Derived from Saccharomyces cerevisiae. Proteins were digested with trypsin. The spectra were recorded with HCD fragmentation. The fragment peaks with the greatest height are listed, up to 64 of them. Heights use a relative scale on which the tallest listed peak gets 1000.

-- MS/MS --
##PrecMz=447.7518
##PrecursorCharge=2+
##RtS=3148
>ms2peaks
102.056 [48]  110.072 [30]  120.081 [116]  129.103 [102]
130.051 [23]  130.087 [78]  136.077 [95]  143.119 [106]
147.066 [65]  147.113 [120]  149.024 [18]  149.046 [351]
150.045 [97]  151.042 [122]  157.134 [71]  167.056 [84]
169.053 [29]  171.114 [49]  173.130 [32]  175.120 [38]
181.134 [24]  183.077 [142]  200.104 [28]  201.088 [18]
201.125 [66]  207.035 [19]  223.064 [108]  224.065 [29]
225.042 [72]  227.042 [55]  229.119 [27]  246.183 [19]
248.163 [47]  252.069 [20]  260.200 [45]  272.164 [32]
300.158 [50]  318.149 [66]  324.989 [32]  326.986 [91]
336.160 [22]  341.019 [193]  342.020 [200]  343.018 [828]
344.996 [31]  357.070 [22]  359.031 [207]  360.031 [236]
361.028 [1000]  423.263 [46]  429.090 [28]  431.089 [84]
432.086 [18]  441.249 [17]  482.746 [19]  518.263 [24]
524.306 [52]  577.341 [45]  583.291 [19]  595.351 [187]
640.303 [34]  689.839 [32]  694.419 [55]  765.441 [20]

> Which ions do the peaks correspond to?
ion	m/z
a1	102.056
y1-H2O	129.103
b1	130.051
y1-NH3	130.087
Y immonium	136.077
y1	147.113
b2-H2O	183.077
b2	201.088
y2	260.200
a3	272.164
b3	300.158
y3	423.263
y4	524.306
y5-H2O	577.341
y5	595.351
y6	694.419

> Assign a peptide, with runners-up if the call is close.
#1 [Acetyl]-SAVATYLK	0.99

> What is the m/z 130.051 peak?
m/z 130.051: b1, the first residue (S), charge 1+.

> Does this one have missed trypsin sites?
Zero missed sites.